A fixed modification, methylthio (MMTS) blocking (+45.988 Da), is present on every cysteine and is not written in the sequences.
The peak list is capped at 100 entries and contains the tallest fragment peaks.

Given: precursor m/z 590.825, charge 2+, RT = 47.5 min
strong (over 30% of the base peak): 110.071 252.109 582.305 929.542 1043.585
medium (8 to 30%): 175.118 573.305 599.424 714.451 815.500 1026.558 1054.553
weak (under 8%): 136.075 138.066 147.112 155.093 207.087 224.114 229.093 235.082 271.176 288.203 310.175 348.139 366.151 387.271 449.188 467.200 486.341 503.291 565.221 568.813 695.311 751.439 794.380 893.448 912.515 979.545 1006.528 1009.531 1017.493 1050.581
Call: HNNTDIVVIR (confidence 0.99)
Modified residues: none
Neutral mass: 1179.635 Da
Residues the ladder does not order: none
Peaks accounted for: imm H at 110.071 | y1 at 175.118 | a2 at 224.114 | int(NN) at 229.093 | b2-NH3 at 235.082 | b2 at 252.109 | y2-NH3 at 271.176 | y2 at 288.203 | b3-H2O at 348.139 | b3 at 366.151 | y3 at 387.271 | b4-H2O at 449.188 | b4 at 467.200 | y4 at 486.341 | y5 at 599.424 | b6 at 695.311 | y6 at 714.451 | b7 at 794.380 | y7 at 815.500 | b8 at 893.448 | y8-NH3 at 912.515 | y8 at 929.542 | b9 at 1006.528 | y9-NH3 at 1026.558 | y9 at 1043.585

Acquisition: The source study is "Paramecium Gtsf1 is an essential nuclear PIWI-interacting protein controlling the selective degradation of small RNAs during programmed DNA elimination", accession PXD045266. This one is from Paramecium triaurelia. Conditions of this sample: strain: 51; material: whole cells; time: about 1.5 h before onset of autogamy; extract: anti-FLAG immunoprecipitation. Proteins were proteolysed with trypsin. For these measurements the instrument was LTQ Orbitrap Elite.